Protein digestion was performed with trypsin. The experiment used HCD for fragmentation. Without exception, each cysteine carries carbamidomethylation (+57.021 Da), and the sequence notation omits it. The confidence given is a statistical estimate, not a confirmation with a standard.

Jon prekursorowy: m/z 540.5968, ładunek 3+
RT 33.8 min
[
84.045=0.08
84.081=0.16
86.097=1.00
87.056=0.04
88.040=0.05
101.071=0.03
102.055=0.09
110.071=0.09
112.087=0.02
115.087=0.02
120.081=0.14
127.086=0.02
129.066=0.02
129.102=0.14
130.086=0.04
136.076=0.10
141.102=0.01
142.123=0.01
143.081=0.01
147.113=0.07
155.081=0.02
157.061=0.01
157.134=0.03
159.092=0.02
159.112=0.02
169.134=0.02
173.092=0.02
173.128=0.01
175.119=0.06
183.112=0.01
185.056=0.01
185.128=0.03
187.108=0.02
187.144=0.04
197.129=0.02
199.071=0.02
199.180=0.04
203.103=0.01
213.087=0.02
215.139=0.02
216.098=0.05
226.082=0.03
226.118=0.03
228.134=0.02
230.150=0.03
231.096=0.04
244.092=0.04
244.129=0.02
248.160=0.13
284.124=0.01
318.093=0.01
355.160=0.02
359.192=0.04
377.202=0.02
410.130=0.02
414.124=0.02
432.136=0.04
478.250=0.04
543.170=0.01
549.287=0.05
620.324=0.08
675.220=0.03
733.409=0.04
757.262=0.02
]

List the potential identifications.
NEGGSDDVIIAATETK
Confidence: high

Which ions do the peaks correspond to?
imm(E-H2O) = 84.045, imm(K-NH3) = 84.081, imm(L/I) = 86.097, a1 = 87.056, imm(D) = 88.040, imm(E) = 102.055, int. AA-CO = 115.087, y1-H2O = 129.102, y1-NH3 = 130.086, int. AA = 143.081, y1 = 147.113, int. AT-H2O = 155.081, int. IA-CO = 157.134, int. AT = 173.092, int. IA = 185.128, int. TE-CO = 203.103, int. TE-H2O = 213.087, a2 = 216.098, b2-H2O = 226.082, int. AAT-H2O = 226.118, y2-H2O = 230.150, int. TE = 231.096, b2 = 244.092, int. AAT = 244.129, y2 = 248.160, int. SDD = 318.093, y3-H2O = 359.192, y3 = 377.202, y4 = 478.250, b6-NH3 = 543.170, y5 = 549.287, y6 = 620.324, b7 = 675.220, y7 = 733.409, b8-NH3 = 757.262

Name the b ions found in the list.
b2 and b7.

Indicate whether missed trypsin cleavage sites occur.
None were missed.